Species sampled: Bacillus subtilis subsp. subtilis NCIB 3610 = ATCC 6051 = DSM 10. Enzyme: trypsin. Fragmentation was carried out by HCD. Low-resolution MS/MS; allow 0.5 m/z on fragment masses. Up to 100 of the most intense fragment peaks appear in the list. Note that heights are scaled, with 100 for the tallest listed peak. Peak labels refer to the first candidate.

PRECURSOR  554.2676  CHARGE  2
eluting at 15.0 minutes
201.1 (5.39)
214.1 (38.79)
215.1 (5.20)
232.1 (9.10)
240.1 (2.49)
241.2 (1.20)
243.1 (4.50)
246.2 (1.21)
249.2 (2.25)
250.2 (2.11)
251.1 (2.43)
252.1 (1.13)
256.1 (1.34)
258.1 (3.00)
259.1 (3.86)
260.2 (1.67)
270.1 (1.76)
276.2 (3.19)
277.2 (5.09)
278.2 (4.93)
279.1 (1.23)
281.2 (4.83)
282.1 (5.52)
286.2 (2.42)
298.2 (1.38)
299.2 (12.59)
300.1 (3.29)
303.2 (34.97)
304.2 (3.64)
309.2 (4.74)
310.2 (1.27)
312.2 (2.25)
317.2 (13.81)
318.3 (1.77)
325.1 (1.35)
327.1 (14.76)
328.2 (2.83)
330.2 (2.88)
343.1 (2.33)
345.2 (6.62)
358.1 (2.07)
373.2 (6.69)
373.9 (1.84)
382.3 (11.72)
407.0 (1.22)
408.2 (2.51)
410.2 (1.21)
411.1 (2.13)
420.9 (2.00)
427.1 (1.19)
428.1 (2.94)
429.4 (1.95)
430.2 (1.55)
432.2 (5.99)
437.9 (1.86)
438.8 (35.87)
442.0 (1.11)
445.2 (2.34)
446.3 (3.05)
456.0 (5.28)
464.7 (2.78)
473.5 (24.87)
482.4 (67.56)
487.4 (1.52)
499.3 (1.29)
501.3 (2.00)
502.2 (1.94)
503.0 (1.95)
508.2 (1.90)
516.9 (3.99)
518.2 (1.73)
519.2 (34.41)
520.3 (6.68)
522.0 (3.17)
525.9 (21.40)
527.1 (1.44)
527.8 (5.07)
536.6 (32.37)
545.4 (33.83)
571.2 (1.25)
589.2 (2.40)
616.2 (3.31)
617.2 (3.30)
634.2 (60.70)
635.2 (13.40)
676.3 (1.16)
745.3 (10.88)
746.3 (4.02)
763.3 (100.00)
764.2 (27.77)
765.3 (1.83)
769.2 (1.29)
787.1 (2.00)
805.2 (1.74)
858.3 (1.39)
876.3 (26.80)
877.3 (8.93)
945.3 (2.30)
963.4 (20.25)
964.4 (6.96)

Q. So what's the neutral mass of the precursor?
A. Take the m/z, subtract 1.00728, multiply what remains by 2, and you get 1106.521 Da.

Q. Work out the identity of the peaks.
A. 303.2 [y2]; 432.2 [y3]; 519.2 [y4]; 634.2 [y5]; 763.3 [y6]; 382.3 [y6²⁺]; 876.3 [y7]; 438.8 [y7²⁺]; 963.4 [y8]; 482.4 [y8²⁺]; 525.9 [y9²⁺]; 232.1 [b3]; 345.2 [b4]; 589.2 [b6]; 616.2 [y5-H2O]; 745.3 [y6-H2O]; 945.3 [y8-H2O]; 214.1 [b3-H2O]; 327.1 [b4-H2O]; 545.4 [p-H2O²⁺]; 520.3 [y4+i]; 635.2 [y5+i]; 764.2 [y6+i]; 877.3 [y7+i]; 964.4 [y8+i]

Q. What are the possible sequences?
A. GSSLEDSEKR (0.99)

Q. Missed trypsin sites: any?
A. 1, C-terminal to K9.

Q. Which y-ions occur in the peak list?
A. y2, y3, y4, y5, y6, y7, y8 and y9.

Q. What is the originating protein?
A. Phosphoglucomutase (pgcA, P18159), residues 551 to 560.

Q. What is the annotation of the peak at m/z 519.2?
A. It is y4 at m/z 519.2: the last 4 residues (SEKR), charge 1+.